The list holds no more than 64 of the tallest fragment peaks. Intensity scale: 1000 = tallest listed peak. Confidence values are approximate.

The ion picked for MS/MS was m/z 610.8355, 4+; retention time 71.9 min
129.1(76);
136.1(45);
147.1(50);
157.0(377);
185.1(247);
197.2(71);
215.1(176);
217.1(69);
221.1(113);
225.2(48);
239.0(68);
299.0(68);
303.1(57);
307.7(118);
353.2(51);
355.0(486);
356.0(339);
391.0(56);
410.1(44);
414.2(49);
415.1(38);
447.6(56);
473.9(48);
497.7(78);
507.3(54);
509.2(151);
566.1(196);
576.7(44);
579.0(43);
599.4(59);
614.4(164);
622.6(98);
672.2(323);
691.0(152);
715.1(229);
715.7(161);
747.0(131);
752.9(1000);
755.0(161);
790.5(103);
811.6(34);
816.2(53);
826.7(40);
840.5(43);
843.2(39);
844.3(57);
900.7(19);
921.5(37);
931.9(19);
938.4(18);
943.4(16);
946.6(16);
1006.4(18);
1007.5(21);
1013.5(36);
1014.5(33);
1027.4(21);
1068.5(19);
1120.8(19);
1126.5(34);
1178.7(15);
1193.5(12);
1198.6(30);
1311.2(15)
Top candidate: ALLEQRVEEELLALQTGRSER
Match confidence: secure
Other candidates: none in contention
Theoretical neutral mass: 2439.3082 Da | Mass error: +1.9 ppm | Explained intensity: 49% | Precursor neutral mass: 2439.313 Da | Order taken from the database: Q5-V7, L14-Q15, T16-R18, S19-R21
Interpreted peaks: 391.0 y(3), 353.2 y(6) 2+, 946.6 y(8), 473.9 y(8) 2+, 509.2 y(9) 2+, 566.1 y(10) 2+, 622.6 y(11) 2+, 816.2 y(14) 2+, 1007.5 y(17) 2+, 672.2 y(17) 3+, 715.1 y(18) 3+, 752.9 y(19) 3+, 790.5 y(20) 3+, 185.1 b(2), 1068.5 b(9), 599.4 b(10) 2+, 747.0 y(19)-H2O 3+, 921.5 b(8)-H2O, 157.0 a(2) or y(1)-H2O

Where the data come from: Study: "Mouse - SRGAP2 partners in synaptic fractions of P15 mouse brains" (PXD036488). Organism: Mus musculus. The sample: strain: Swiss; material: brain synaptic membrane fraction; time: postnatal day 15; extract: co-immunoprecipitation, on-bead tryptic digest. Proteins were digested with trypsin. The spectra come from Orbitrap Fusion, and fragmentation was by HCD. Fragment m/z values are accurate only to about 0.5.